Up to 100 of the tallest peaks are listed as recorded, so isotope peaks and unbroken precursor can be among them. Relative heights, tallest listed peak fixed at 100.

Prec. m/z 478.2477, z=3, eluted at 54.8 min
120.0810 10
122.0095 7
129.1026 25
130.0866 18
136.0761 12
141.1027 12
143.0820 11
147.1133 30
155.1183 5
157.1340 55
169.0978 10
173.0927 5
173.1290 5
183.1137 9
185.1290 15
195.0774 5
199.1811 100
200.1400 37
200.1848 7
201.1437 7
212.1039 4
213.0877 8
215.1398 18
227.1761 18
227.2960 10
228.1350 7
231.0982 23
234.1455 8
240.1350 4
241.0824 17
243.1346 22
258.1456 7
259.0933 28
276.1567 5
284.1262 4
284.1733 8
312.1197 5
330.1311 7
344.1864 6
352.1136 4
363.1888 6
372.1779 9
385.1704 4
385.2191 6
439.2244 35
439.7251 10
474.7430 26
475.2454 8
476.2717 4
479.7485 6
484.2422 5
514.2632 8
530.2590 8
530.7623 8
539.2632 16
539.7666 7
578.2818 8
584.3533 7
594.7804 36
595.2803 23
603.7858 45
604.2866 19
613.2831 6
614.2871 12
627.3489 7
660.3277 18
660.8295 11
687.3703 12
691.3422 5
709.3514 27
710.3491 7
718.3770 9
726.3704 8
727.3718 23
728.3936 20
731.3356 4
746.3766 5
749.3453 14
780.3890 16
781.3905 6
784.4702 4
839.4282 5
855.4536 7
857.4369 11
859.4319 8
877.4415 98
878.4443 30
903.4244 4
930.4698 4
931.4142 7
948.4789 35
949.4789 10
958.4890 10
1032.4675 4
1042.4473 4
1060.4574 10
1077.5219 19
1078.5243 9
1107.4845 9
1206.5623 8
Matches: not identified
Neutral mass: 1431.721 Da

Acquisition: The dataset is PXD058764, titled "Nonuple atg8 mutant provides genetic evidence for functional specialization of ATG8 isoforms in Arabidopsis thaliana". Organism of origin: Arabidopsis thaliana. Sample conditions: strain: Col-0; material: seedlings, 7-day-old; extract: streptavidin pull-down of biotinylated proteins, on-bead trypsin digest. Proteins were cut into peptides with trypsin. Data were collected with HCD fragmentation on Orbitrap Exploris 480.